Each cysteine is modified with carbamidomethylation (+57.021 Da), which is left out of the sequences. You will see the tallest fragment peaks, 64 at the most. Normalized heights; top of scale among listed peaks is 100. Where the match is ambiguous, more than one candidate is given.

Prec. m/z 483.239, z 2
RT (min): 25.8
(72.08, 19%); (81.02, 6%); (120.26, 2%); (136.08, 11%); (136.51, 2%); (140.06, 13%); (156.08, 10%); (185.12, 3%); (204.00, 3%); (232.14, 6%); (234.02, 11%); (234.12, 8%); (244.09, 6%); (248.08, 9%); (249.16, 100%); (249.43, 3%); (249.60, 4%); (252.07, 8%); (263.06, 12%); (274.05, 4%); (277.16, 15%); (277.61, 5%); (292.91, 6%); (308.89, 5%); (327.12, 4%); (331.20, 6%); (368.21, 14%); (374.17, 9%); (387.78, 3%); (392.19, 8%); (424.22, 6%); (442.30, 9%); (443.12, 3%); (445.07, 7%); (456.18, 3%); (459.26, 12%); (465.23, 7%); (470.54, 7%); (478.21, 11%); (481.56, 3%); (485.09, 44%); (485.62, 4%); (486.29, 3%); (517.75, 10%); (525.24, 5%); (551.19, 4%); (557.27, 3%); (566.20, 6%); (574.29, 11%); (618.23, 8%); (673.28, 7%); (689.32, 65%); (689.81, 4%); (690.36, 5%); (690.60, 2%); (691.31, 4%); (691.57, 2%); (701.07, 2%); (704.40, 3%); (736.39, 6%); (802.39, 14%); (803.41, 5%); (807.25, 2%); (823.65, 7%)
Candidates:
  YLDDQVGR (99%)
PTMs: none | Bonds covered: 6 of 7 | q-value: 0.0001 | Protein: Sulfatase (HFX_1588, I3R4Y4) | Protein positions: 274-281 | Organism: Haloferax mediterranei | Observed mass: 964.463 Da | Order taken from the database: G7-R8
Fragment ions:
249.16  a2
689.32  y6
72.08  V immonium
277.16  b2
802.39  y7
459.26  y4
136.08  Y immonium
574.29  y5
374.17  b3-H2O
618.23  b5-NH3
392.19  b3
331.20  y3
232.14  y2
557.27  y5-NH3

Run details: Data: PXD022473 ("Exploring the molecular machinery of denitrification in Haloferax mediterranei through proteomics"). Sample organism: Haloferax mediterranei ATCC 33500. Conditions of this sample: strain: R-4 (ATCC 33500); material: membrane fraction (detergent micelles); genotype: wild type; treatment: anaerobic with 50 mM nitrate (denitrifying); time: 6 days anaerobic incubation; medium: 20% salt water with 0.5% yeast extract; extract: Triton X-100 solubilised membrane proteins; method: reversed-phase peptide LC, positive ESI QTOF, Auto MS/MS. Digest: trypsin. Peptides were fragmented with CID.